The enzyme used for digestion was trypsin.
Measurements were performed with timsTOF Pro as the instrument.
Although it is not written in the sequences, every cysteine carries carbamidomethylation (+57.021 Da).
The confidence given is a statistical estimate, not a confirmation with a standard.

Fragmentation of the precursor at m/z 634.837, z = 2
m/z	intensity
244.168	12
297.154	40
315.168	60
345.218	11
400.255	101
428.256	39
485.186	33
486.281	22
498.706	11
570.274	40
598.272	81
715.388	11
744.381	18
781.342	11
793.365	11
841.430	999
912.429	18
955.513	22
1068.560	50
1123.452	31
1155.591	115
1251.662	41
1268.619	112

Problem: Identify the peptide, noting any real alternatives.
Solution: ISNIPEEEIPK [very strong]

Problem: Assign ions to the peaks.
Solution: y2 at 244.168, b3-H2O at 297.154, b3 at 315.168, a4 at 400.255, b4 at 428.256, int(PEEE) at 485.186, int(PEEEI) at 598.272, y6 at 744.381, y7 at 841.430, b8 at 912.429, y9 at 1068.560, y10 at 1155.591

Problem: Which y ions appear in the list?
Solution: y2, y6, y7, y9 and y10.